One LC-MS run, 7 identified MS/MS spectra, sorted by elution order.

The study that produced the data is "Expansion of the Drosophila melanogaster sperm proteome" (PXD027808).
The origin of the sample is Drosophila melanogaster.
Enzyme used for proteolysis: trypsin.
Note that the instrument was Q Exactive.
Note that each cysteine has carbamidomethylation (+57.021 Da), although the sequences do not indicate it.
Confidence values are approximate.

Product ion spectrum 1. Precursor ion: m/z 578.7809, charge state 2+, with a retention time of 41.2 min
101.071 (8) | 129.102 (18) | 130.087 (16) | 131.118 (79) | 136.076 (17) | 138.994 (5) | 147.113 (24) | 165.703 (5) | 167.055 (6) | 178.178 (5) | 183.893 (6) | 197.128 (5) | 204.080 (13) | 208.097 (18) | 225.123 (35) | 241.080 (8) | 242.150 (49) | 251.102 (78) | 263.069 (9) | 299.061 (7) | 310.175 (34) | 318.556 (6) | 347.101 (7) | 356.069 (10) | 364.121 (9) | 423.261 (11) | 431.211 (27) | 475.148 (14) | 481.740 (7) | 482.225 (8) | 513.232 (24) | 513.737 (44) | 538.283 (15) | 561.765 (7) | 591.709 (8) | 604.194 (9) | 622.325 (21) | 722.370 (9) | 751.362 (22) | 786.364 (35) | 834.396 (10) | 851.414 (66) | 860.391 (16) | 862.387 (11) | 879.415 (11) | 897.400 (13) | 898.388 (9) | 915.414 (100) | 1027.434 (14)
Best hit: LQETM(+15.99)DIYK (99%)
Elemental formula: C50H81N11O18S
Precursor error: -0.8 ppm
Bond coverage: 6 of 8
Residues whose order the peaks leave open: L1-Q2, T4-M5
Ions assigned: 101.071 imm(Q), 129.102 y1-18, 130.087 y1-17, 136.076 imm(Y), 147.113 y1, 225.123 b2-17, 242.150 b2, 310.175 y2, 423.261 y3, 513.232 y8-18^2, 538.283 y4, 722.370 y6-64, 786.364 y6, 851.414 y7-64, 897.400 y7-18, 898.388 y7-17, 915.414 y7

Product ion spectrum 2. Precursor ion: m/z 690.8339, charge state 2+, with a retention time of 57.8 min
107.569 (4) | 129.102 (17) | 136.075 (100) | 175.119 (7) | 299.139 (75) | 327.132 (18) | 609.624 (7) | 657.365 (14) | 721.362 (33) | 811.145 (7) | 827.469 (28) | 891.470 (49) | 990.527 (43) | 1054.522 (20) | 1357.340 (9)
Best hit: YYYGISNM(+15.99)VVR (90%)
Elemental formula: C63H93N15O18S
Precursor error: -0.8 ppm
Bond coverage: 4 of 10
Residues whose order the peaks leave open: G4-I5, S6-V10
Ions assigned: 136.075 imm(Y), 175.119 y1, 299.139 a2, 327.132 b2, 657.365 y6-64, 721.362 y6, 827.469 y8-64, 891.470 y8, 990.527 y9-64, 1054.522 y9

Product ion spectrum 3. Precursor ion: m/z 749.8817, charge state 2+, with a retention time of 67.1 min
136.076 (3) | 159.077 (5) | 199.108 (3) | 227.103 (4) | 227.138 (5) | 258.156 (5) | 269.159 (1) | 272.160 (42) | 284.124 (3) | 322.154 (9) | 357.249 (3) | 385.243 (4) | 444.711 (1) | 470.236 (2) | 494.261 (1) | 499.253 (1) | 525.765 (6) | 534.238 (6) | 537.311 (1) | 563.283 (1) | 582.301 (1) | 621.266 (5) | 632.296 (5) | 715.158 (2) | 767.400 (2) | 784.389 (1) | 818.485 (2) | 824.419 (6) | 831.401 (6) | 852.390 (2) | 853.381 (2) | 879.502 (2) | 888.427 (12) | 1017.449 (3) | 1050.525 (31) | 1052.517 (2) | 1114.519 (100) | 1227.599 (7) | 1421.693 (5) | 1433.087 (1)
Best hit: TGLLPEGPLSPDM(+15.99)R (99%)
Elemental formula: C64H107N17O22S
Precursor error: -0.6 ppm
Bond coverage: 8 of 13
Residues whose order the peaks leave open: T1-G2, P5-E6, P8-L9, P11-D12, M13-R14
Ions assigned: 159.077 b2, 199.108 int PE-28, 227.103 int PE, 258.156 y2-64, 272.160 b3, 284.124 int PEG, 322.154 y2, 357.249 a4, 385.243 b4, 444.711 y8^2, 470.236 y4-64, 494.261 int PEGPL, 534.238 y4, 621.266 y5, 767.400 y7-64, 831.401 y7, 888.427 y8, 1050.525 y10-64, 1114.519 y10, 1227.599 y11

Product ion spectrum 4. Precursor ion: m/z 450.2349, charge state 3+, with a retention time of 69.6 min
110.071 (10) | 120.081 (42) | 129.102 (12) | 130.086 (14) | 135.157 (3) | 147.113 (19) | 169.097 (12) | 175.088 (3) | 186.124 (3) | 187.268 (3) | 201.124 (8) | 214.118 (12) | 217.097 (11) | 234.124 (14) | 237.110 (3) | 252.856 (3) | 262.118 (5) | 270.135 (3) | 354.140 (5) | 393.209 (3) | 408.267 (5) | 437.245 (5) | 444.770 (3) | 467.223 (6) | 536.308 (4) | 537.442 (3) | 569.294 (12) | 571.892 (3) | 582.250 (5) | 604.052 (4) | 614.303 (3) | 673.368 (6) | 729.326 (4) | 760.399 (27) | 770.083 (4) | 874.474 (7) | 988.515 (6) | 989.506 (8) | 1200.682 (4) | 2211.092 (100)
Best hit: VNFDISHELFK (99%)
Elemental formula: C63H93N15O18
Precursor error: +0.4 ppm
Bond coverage: 7 of 10
Residues whose order the peaks leave open: V1-N2, E8-F10
Ions assigned: 110.071 imm(H), 120.081 imm(F), 129.102 y1-18, 130.086 y1-17, 147.113 y1, 186.124 a2, 214.118 b2, 354.140 int SHE, 437.245 y7^2, 467.223 int ISHE, 536.308 y4, 673.368 y5, 760.399 y6, 988.515 y8

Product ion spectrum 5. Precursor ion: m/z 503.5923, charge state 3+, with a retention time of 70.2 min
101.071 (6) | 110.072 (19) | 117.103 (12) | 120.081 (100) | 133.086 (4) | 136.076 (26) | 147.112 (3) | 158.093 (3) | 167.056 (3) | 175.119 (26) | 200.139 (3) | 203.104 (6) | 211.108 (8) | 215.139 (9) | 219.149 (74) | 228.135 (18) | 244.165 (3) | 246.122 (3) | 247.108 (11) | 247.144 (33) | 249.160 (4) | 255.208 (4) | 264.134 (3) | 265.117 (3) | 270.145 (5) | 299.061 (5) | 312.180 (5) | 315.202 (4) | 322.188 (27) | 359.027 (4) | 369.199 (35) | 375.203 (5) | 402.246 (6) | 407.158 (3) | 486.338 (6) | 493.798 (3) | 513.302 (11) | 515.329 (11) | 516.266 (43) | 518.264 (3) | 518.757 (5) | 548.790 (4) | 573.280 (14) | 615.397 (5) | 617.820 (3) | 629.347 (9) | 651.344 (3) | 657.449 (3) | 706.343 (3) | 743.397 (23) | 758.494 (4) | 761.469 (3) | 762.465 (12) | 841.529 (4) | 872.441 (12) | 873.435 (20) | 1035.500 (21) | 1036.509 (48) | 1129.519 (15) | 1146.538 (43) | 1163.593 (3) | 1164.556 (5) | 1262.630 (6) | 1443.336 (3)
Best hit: VFVQYENLFGHR (99%)
Elemental formula: C71H101N19O18
Precursor error: -1.4 ppm
Bond coverage: 9 of 11
Residues whose order the peaks leave open: V1-F2, V3-Q4
Ions assigned: 101.071 imm(Q), 110.072 imm(H), 120.081 imm(F), 136.076 imm(Y), 158.093 y1-17, 175.119 y1, 200.139 int VQ-28, 219.149 a2, 228.135 int VQ, 247.144 b2, 312.180 y2, 369.199 y3, 375.203 int FVQ, 407.158 int YEN, 516.266 y4, 518.264 y8^2, 573.280 y9-18^2, 629.347 y5, 743.397 y6, 872.441 y7, 1035.500 y8, 1146.538 y9-17, 1262.630 y10

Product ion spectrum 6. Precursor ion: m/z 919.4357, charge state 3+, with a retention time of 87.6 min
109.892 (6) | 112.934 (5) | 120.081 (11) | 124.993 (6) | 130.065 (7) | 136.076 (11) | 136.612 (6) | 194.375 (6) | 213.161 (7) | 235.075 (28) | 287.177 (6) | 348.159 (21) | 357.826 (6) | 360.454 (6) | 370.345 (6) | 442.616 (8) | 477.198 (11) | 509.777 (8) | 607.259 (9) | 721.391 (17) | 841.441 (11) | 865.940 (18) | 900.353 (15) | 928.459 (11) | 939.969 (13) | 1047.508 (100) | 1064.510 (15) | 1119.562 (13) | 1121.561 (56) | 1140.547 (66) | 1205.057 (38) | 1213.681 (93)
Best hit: M(+15.99)SLEWSEFSSDLDTRPNAWSILR (90%)
Elemental formula: C121H182N32O40S
Precursor error: -2.1 ppm
Bond coverage: 7 of 22
Residues whose order the peaks leave open: M1-S2, S6-F8, S9-D11, L12-D13, T14-R23
Ions assigned: 120.081 imm(F), 235.075 b2, 348.159 b3, 477.198 b4, 721.391 y12^2, 865.940 y15^2, 1047.508 y18^2, 1140.547 y19^2, 1205.057 y20^2, 1213.681 y10

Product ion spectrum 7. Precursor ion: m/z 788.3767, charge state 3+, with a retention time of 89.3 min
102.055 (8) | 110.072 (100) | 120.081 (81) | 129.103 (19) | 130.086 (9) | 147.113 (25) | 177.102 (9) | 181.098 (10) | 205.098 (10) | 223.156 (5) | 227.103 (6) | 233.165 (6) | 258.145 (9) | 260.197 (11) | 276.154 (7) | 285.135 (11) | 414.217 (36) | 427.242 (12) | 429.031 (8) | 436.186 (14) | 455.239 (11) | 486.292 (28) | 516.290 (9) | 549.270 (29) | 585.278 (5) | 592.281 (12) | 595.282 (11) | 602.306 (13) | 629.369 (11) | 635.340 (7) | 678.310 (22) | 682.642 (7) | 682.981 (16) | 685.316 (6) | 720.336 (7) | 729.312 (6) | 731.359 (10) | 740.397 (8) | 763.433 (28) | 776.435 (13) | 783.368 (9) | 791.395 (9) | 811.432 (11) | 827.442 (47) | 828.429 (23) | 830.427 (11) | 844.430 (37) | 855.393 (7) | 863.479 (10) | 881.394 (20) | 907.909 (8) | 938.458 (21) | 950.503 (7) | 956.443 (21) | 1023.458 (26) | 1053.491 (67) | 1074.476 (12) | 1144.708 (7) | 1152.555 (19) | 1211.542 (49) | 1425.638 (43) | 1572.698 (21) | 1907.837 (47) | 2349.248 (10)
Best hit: GFLHFIDEDHVDFLELCEK (90%)
Elemental formula: C108H155N25O33S
Precursor error: +6.0 ppm
Bond coverage: 15 of 18
Residues whose order the peaks leave open: G1-F2, I6-D7, E8-D9
Ions assigned: 102.055 imm(E), 110.072 imm(H), 120.081 imm(F), 129.103 y1-18, 130.086 y1-17, 147.113 y1, 177.102 a2, 205.098 b2, 258.145 y2-18, 276.154 y2, 285.135 int HF, 427.242 a4, 436.186 y3, 455.239 b4, 549.270 y4, 602.306 b5, 678.310 y5, 682.642 y16^3, 682.981 y16^3 13C, 720.336 y17^3, 791.395 y6, 830.427 b7, 881.394 y14^2, 907.909 b15^2, 938.458 y7, 1023.458 y16^2, 1053.491 y8, 1074.476 b9, 1152.555 y9, 1211.542 b10, 1425.638 b12, 1572.698 b13